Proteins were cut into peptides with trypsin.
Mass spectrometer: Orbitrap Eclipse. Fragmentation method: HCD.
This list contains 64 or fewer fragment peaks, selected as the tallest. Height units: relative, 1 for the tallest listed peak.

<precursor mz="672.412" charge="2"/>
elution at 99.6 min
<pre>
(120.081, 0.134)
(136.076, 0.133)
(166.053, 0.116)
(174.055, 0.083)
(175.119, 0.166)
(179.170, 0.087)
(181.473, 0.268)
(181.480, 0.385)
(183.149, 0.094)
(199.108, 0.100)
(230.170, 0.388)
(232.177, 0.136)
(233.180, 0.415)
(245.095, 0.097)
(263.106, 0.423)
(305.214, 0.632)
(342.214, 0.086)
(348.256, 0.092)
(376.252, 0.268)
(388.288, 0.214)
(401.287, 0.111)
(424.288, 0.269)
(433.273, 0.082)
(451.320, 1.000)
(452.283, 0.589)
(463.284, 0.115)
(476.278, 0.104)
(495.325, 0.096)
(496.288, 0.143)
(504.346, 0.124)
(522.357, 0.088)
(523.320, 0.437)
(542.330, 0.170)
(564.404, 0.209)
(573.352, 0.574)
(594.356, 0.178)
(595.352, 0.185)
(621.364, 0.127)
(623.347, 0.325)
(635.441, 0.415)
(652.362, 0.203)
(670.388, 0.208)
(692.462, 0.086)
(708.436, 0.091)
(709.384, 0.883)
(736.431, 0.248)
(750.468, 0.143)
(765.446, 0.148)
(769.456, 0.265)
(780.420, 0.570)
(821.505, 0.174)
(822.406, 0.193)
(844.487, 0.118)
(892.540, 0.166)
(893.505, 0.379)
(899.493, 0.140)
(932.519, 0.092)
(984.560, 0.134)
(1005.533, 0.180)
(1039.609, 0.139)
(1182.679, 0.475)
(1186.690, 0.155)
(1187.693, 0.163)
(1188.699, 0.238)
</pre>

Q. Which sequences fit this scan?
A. (tmtpro)-FAADAIK(tmtpro), 99%

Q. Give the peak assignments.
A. 120.081: Imm-F, 305.214: whole tag, 424.288: a1, 451.320: y1, 452.283: b1, 495.325: a2, 523.320: b2, 564.404: y2, 594.356: b3, 635.441: y3, 709.384: b4, 750.468: y4, 780.420: b5, 821.505: y5, 892.540: y6, 893.505: b6

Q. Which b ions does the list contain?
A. b1, b2, b3, b4, b5 and b6.

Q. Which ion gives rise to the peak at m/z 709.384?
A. m/z 709.384, ion b4, the first 4 residues (FAAD), charge 1+.

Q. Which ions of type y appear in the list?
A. y1, y2, y3, y4, y5 and y6.